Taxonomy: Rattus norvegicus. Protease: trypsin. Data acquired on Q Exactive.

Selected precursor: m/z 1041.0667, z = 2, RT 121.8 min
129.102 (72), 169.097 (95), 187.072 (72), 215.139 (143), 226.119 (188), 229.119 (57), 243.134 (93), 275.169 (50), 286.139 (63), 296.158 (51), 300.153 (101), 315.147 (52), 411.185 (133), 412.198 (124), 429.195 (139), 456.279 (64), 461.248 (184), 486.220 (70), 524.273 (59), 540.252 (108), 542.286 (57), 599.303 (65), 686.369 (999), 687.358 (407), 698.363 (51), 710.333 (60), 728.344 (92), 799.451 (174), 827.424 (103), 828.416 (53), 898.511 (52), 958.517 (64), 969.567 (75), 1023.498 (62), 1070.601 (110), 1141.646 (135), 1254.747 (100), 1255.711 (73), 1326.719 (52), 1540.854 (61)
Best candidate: EIADLGEVLATAVIPQWQK
ID confidence: near certain
Close rivals: -
Chemical formula: C95H153N23O29; Theoretical neutral mass: 2080.1205 Da; Explained intensity: 74%; Source protein: Alanine--tRNA ligase, cytoplasmic (Aars1, P50475); Neutral mass: 2080.119 Da; Residues whose order the peaks leave open: E1-I2, A3-D4, P15-Q16, Q18-K19
Peak labels:
129.102 72 y1-H2O
169.097 95 ?
187.072 72 internal-AD
215.139 143 a2
226.119 188 internal-PQ
229.119 57 internal-DL
243.134 93 b2
275.169 50 y2
286.139 63 internal-DLG
296.158 51 b3-H2O
300.153 101 internal-IAD
315.147 52 internal-QW
411.185 133 b4-H2O
412.198 124 internal-PQW
429.195 139 b4
456.279 64 ?
461.248 184 y3
486.220 70 ?
524.273 59 b5-H2O
540.252 108 ?
542.286 57 b5
599.303 65 b6
686.369 999 y5
687.358 407 ?
698.363 51 ?
710.333 60 b7-H2O
728.344 92 b7
799.451 174 y6
827.424 103 b8
828.416 53 ?
898.511 52 y7
958.517 64 ?
969.567 75 y8
1023.498 62 ?
1070.601 110 y9
1141.646 135 y10
1254.747 100 ?
1255.711 73 ?
1326.719 52 ?
1540.854 61 ?